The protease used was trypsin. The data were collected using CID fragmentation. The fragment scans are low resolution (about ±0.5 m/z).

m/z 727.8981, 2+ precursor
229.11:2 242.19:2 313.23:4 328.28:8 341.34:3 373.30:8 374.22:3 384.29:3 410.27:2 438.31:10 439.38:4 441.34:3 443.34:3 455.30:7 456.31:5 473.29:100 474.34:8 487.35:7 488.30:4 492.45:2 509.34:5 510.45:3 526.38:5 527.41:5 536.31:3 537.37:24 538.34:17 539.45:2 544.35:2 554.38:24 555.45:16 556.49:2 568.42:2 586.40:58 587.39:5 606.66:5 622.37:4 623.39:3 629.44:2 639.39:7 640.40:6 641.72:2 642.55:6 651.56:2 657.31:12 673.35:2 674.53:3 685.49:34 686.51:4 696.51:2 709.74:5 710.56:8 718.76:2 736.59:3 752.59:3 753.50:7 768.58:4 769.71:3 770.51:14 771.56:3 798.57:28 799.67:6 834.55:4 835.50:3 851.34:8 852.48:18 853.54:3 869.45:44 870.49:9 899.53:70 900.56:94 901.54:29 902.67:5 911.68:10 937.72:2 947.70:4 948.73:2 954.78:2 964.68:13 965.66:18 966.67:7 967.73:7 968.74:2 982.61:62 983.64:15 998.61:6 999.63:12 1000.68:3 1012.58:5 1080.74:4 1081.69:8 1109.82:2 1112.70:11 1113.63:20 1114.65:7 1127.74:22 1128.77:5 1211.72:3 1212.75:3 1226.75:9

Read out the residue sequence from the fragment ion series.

The neutral mass calculated from the precursor m/z 727.8981 and charge 2+ is 1453.782 Da.

Start at 19.018 (water plus a proton) and follow the y series from the C-terminus:
y 473.29: +454.27 = an open gap
y 586.40: +113.11 = L/I
y 685.49: +99.09 = V
y 798.57: +113.08 = L/I
y 911.68: +113.11 = L/I
y 1127.74: +216.06 = maybe C + L/I, or D + T, or E + S; order not shown
y 1226.75: +99.01 = V
Taking the last y ion from MH+ leaves 228.04 = maybe D + L/I, or E + V, or M + P, or N + N; order not shown

b series, reading in from the N-terminus, initial value a proton (1.007):
b2 229.11: +228.10 = maybe D + L/I, or E + V, or M + P, or N + N; order not shown
b3 328.28: +99.17 = V
b4 443.34: +115.06 = D
b5 544.35: +101.01 = T
b6 657.31: +112.96 = L/I
b7 770.51: +113.20 = L/I
b8 869.45: +98.94 = V
b9 982.61: +113.16 = L/I
MH+ minus water minus the last b ion: 454.17 = an open gap

Result: [228.10 Da]VDTLLVL[454.27 Da], incomplete where a mass is shown. Leu and Ile weigh the same, so both are written L.

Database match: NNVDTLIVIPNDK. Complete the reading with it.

228.10 = NN (calculated 228.086)
454.27 = PNDK (calculated 454.218)
Calculated mass 1453.778 Da; observed 1453.782 Da.

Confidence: 0.99
Annotated peaks: y4 at 473.29, y5 at 586.40, y6 at 685.49, y7 at 798.57, y8 at 911.68, y10 at 1127.74, y11 at 1226.75, b2 at 229.11, b3 at 328.28, b4 at 443.34, b5 at 544.35, b6 at 657.31, b7 at 770.51, b8 at 869.45, b9 at 982.61, y4-18 at 455.30, y5-18 at 568.42, b5-18 at 526.38, b6-18 at 639.39, b7-17 at 753.50, b8-17 at 852.48, b9-18 at 964.68, b9-17 at 965.66, a6 at 629.44, y4 M+1 at 474.34, y5 M+1 at 587.39, y6 M+1 at 686.51, b7 M+1 at 771.56, y7 M+1 at 799.67, b8-17 M+1 at 853.54, b8 M+1 at 870.49, b9-17 M+1 at 966.67, b9 M+1 at 983.64, y10 M+1 at 1128.77